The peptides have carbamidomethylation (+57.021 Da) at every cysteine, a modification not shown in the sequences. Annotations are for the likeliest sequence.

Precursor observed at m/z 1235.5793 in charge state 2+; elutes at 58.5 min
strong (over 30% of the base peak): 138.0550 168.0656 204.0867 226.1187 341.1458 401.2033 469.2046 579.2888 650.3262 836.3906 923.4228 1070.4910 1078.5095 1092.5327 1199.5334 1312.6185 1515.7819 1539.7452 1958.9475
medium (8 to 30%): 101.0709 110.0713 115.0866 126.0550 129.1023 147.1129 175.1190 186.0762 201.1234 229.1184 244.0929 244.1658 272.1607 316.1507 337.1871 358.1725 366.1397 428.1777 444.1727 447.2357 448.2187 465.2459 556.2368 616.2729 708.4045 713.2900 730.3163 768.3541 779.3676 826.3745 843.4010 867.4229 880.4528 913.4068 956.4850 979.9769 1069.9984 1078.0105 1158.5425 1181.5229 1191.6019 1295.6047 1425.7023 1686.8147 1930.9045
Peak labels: 101.0709 (imm(Q)); 129.1023 (y1-H2O); 147.1129 (y1); 201.1234 (a2); 226.1187 (PQ internal); 229.1184 (b2); 244.0929 (QD internal); 316.1507 (b3); 337.1871 (y2); 341.1458 (PQD internal); 428.1777 (SPQD internal); 447.2357 (y3-H2O); 448.2187 (y3-NH3); 465.2459 (y3); 469.2046 (PQDQ internal); 579.2888 (y4); 616.2729 (PQDQF internal); 650.3262 (y5); 730.3163 (PQDQFN internal); 779.3676 (y6); 836.3906 (y7); 913.4068 (b8-H2O); 923.4228 (y8); 1070.4910 (y9); 1078.0105 (y18^2); 1078.5095 (y18^2 isotope); 1158.5425 (b10); 1181.5229 (y10-H2O); 1199.5334 (y10); 1312.6185 (y11); 1425.7023 (y12); 1539.7452 (y13); 1686.8147 (y14)
Rank 1: DLSPQDQFNLIEFSGEANQW[Trp->Kynurenin]K
Probability: 0.90
Modifications: oxidation to kynurenine on W20
Chemical formula: C109H160N28O38
Calculated mass: 2469.1448 Da
Precursor mass error: -0.3 ppm
Share of listed intensity explained: 56%
Backbone bonds with an ion: 16 of 20
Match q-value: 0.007
Protein's organism: Mus musculus
Residues whose order the peaks leave open: D1-L2, P4-Q7

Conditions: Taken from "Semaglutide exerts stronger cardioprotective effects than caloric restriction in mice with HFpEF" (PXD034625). Sample species: Mus musculus. Experimental condition: material: blood plasma. Proteins were cut into peptides with trypsin. Fragmentation technique: HCD.